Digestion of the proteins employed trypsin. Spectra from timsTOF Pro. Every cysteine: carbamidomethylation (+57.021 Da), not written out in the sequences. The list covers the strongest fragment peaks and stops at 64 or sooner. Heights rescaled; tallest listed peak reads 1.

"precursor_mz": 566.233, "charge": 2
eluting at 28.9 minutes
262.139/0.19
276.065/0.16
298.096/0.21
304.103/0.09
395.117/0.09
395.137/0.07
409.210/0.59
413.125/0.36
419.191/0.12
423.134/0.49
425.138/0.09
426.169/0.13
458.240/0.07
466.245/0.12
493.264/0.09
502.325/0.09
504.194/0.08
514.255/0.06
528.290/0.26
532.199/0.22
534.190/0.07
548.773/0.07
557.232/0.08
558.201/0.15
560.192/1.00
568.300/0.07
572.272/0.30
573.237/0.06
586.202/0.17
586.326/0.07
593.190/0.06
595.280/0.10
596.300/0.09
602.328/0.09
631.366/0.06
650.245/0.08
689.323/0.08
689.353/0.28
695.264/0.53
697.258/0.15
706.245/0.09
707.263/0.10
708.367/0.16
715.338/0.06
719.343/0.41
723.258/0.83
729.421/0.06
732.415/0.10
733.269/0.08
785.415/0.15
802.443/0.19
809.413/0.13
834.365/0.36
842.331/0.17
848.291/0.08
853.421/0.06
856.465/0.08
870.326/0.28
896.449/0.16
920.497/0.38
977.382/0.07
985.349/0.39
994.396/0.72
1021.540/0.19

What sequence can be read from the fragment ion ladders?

The precursor at m/z 566.233 with charge 2+ has a neutral mass of 1130.451 Da.

y series (read from the C-terminus; start 19.018, water plus a proton):
y2 262.139: +243.121 = a gap (could be D + K, or R + S, in either order)
y3 409.210: +147.071 = F
y4 572.272: +163.062 = Y
y5 719.343: +147.071 = F
y6 834.365: +115.022 = D
y7 994.396: +160.031 = C(+57.02)
Whole peptide (MH+) minus the last y ion: 137.06 = H

b-ion ladder, read starting at the N-terminus, from a single proton (1.007):
b2 298.096: +297.089 = a gap (could be C(+57.02) + H, in either order)
b3 413.125: +115.029 = D
b4 560.192: +147.067 = F
b5 723.258: +163.066 = Y
b6 870.326: +147.068 = F
b7 985.349: +115.023 = D
Taking water and the last b ion from MH+ leaves 128.10 = K

The peptide in the match is HCDFYFDK, at 1130.449 Da by calculation.

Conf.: confident
Peaks accounted for: {"b4": 560.192, "b5": 723.258, "y7": 994.396, "y3": 409.210, "a5": 695.264, "int CDF": 423.134, "y5": 719.343, "b7": 985.349, "y6": 834.365, "b3": 413.125, "y4": 572.272, "b6": 870.326, "a4": 532.199, "b2": 298.096, "y2": 262.139, "a6": 842.331, "int CD": 276.065, "int DFY": 426.169, "b3-18": 395.117, "p-18^2": 557.232, "y7-17": 977.382, "int DFYF": 573.237}